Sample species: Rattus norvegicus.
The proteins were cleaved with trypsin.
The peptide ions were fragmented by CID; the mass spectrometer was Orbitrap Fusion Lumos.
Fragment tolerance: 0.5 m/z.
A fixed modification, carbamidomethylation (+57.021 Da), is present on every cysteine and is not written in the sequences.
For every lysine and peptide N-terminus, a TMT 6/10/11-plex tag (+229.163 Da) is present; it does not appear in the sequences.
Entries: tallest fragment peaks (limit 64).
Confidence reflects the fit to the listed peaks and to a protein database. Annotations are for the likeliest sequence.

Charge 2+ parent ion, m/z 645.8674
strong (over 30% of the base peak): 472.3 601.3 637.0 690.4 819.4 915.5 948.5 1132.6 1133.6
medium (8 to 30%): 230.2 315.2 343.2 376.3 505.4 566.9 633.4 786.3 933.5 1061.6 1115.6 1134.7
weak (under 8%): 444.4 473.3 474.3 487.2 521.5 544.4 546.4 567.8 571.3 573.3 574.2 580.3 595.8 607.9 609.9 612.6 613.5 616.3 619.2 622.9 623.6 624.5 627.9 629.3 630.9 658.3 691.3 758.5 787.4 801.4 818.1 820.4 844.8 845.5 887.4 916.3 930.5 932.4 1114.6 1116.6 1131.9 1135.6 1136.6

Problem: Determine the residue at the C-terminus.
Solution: K, lysine.

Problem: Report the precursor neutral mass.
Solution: Using (m/z − 1.00728) × 2, the mass is 1289.720 Da.

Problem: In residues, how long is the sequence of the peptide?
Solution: The peptide has 7 residues.

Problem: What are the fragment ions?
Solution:
* 376.3 = y1 +K
* 505.4 = y2 +E
* 633.4 = y3 +Q
* 690.4 = y4 +G
* 819.4 = y5 +E
* 948.5 = y6 +E
* 343.2 = b1 +L
* 472.3 = b2 +E
* 601.3 = b3 +E
* 658.3 = b4 +G
* 786.3 = b5 +Q
* 915.5 = b6 +E
* 616.3 = y3-NH3
* 801.4 = y5-H2O
* 930.5 = y6-H2O
* 315.2 = a1
* 444.4 = a2
* 573.3 = a3
* 887.4 = a6
* 637.0 = precursor-H2O++
* 473.3 = b2 isotope
* 691.3 = y4 isotope
* 787.4 = b5 isotope
* 820.4 = y5 isotope
* 916.3 = b6 isotope

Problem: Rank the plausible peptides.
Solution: {"LEEGQEK": "99%"}

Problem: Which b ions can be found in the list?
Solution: b1, b2, b3, b4, b5 and b6.

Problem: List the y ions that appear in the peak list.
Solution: y1, y2, y3, y4, y5 and y6.

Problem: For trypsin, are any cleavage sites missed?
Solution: Missed sites: 0.